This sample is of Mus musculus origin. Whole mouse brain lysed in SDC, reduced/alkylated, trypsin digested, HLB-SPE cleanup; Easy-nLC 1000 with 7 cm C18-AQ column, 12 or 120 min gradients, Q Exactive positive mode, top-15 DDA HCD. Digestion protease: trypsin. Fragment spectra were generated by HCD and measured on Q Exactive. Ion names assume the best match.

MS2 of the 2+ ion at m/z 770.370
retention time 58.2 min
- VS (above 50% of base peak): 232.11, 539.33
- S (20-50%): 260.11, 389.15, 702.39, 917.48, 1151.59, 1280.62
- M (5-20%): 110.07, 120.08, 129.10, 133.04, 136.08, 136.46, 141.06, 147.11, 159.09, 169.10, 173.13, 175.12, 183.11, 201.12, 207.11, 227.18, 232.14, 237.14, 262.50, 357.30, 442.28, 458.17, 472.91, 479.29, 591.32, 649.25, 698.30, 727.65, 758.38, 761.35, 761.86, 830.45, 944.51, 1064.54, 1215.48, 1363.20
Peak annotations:
- 175.12: y1
- 232.14: y2
- 442.28: y4
- 539.33: y5
- 702.39: y6
- 830.45: y7
- 917.48: y8
- 1064.54: y9
- 1151.59: y10
- 1280.62: y11
- 260.11: b2
- 389.15: b3
- 458.17: b4-H2O
- 133.04: a1
- 232.11: a2
- 761.35: precursor-H2O(2+)
- 761.86: precursor-NH3(2+)
- 120.08: F immonium
- 136.08: Y immonium
Best hit: C(+57.02)VESFSQYPPLGR (high)
Elemental formula: C68H102N18O21S
Monoisotopic mass: 1538.7188 Da
Share of listed intensity explained: 72%
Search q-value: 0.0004
Species: Mus musculus
Neutral mass: 1538.725 Da
Order not shown by the fragments: C1-V2, P10-L11